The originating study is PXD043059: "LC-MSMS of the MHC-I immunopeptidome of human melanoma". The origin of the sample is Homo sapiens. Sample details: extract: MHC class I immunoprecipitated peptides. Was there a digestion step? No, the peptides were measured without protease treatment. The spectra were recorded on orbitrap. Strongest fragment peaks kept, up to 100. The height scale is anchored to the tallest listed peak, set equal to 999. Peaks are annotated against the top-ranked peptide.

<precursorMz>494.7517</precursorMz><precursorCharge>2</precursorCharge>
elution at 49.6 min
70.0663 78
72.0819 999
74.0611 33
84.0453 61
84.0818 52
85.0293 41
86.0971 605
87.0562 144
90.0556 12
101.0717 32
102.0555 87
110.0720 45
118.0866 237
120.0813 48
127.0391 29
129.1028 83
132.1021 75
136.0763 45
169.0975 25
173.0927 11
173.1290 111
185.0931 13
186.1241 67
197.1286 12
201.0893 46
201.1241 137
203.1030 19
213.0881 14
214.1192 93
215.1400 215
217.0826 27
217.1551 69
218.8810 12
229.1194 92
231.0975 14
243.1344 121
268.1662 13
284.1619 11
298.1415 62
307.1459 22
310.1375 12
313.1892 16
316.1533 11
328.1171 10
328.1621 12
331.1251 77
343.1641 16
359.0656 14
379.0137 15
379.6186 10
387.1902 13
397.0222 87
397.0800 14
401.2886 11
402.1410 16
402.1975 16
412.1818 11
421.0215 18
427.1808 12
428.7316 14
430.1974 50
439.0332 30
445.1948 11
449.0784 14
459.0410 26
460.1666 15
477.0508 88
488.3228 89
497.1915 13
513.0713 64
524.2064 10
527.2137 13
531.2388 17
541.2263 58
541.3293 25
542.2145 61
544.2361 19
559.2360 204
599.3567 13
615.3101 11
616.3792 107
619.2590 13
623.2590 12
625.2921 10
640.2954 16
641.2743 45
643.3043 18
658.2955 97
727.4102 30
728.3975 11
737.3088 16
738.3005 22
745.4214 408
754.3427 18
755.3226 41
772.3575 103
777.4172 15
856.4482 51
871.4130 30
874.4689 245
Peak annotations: 72.08: imm(V); 84.05: imm(E-H2O); 87.06: imm(N); 102.06: imm(E); 118.09: y1; 201.12: a2; 217.16: y2; 229.12: b2; 298.14: b3-H2O; 313.19: y3-H2O; 316.15: b3; 328.16: internal-NVN; 331.13: internal-SEN; 343.16: internal-ENV; 427.18: b4-H2O; 430.20: internal-SENV; 445.19: b4; 460.17: internal-ESEN; 531.24: a5; 541.23: b5-H2O; 542.21: b5-NH3; 559.24: b5; 640.30: b6-H2O; 641.27: b6-NH3; 658.30: b6; 754.34: b7-H2O; 755.32: b7-NH3; 772.36: b7; 871.41: b8
Rank 1: VESENVNVV, probability 0.99
PTMs: none
Precursor error: +1.6 ppm
Explained intensity: 43%
Cleavages seen: 7 of 8
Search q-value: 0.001
Protein match: F-box/WD repeat-containing protein 5 (FBXW5, Q969U6)
Position in protein: 227-235
Species: Homo sapiens
Order taken from the database: V1-E2